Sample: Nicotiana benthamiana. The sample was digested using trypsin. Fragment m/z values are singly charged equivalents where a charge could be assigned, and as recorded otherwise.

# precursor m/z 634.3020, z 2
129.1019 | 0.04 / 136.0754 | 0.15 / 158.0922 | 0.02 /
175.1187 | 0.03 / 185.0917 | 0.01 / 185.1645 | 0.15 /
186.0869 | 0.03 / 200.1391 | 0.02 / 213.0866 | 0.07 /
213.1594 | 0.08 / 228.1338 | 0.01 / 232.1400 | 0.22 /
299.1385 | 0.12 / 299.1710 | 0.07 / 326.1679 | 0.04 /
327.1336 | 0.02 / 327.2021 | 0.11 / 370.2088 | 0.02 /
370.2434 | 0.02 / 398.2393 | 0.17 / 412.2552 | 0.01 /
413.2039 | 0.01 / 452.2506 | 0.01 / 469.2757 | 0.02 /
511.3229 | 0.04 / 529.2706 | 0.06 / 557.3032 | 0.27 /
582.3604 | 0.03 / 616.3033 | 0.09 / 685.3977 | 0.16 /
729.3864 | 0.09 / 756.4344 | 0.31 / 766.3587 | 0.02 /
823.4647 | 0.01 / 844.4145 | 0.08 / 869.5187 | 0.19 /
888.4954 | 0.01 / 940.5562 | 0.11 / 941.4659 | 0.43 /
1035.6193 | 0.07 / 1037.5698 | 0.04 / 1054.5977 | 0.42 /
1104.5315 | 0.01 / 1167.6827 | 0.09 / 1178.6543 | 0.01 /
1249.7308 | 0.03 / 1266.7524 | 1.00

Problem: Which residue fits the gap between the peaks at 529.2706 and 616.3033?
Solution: The residue matching the gap of 87.0327 is serine (S), residue mass 87.0320.

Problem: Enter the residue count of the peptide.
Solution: 10 residues.

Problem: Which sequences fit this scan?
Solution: YYPDISPQER (99%)

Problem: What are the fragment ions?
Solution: Imm-Y (136.0754) | y1-NH3 (158.0922) | y1 (175.1187) | a2 (299.1385) | int PDI (326.1679) | b2 (327.1336) | int PDIS (413.2039) | y4 (529.2706) | y5 (616.3033) | y6 (729.3864) | y7 (844.4145) | y8 (941.4659) | y9 (1104.5315)

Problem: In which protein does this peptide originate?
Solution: Nuclear pore protein (LOC104242925, A0A1U7Y305, Nicotiana sylvestris), residues 736 to 745 (shared; other genes: 4).

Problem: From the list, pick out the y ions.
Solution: y1, y4, y5, y6, y7, y8 and y9.